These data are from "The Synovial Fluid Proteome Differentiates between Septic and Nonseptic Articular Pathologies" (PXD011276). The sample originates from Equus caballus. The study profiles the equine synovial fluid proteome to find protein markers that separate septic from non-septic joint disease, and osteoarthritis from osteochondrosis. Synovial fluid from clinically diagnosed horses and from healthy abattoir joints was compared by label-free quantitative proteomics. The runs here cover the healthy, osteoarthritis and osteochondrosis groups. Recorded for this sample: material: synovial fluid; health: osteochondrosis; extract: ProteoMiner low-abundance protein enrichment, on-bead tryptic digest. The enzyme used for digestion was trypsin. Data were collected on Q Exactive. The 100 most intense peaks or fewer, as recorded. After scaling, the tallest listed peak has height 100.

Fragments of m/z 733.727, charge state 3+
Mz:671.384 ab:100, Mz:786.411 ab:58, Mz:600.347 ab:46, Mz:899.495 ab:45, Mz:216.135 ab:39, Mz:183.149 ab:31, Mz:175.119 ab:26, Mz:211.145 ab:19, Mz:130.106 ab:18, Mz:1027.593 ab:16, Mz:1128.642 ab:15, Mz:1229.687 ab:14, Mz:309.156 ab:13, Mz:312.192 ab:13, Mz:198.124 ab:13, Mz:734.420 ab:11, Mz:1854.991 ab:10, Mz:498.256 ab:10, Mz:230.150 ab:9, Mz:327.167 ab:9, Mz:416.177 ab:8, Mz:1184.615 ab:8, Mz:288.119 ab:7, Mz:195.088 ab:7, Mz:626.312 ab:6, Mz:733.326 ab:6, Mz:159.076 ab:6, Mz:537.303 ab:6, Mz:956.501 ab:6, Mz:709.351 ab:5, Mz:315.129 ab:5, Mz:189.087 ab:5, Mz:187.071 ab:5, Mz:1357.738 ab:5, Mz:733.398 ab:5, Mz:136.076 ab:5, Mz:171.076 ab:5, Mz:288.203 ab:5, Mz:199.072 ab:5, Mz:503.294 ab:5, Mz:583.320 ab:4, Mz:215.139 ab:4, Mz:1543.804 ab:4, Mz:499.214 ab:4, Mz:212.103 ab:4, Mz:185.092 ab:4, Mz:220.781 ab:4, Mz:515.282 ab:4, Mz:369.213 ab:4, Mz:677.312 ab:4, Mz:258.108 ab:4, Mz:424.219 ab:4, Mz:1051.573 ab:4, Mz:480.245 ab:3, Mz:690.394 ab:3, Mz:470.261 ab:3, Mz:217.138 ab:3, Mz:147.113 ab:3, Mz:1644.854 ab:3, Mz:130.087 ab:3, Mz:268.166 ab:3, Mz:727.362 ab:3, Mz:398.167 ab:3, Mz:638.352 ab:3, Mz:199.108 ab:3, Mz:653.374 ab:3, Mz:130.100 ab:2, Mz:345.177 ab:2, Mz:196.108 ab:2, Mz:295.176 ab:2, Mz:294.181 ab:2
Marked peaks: TG internal = 159.08, y(1) = 175.12, PL-CO internal = 183.15, GE internal = 187.07, a(2) = 189.09, SK-H2O internal = 198.12, b(2)-H2O = 199.07, PT internal = 199.11, PL internal = 211.15, LT internal = 215.14, SK internal = 216.14, SK internal 13C = 217.14, TK internal = 230.15, EQ internal = 258.11, TGE internal = 288.12, y(2) = 288.20, PLT-H2O internal = 294.18, PLT internal = 312.19, GEQ internal = 315.13, b(3)-H2O = 327.17, b(3) = 345.18, PLTG internal = 369.21, TGEQ internal = 416.18, b(4)-H2O = 424.22, PLTGE internal = 498.26, y(4) = 503.29, b(5)-H2O = 537.30, y(5)-NH3 = 583.32, y(5) = 600.35, PLTGEQ internal = 626.31, b(6)-H2O = 638.35, y(6)-H2O = 653.37, y(6) = 671.38, y(7) = 786.41, y(8) = 899.50, y(9) = 1027.59, y(10) = 1128.64, y(11) = 1229.69, y(12) = 1357.74, y(14) = 1543.80, y(15) = 1644.85, y(17) = 1854.99
Matches:
#1 ESKPLTGEQTTKLDAPTNLR - 99%
Formula: C93H159N27O34 | Monoisotopic mass: 2198.1543 Da | Share of listed intensity explained: 80% | Cleavages seen: 14 of 19 | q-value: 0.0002 | From protein: Fibronectin (FN1, Q28377) | Neutral mass: 2198.159 Da | Order not shown by the fragments: E1-K3, P4-L5, G7-E8, T17-N18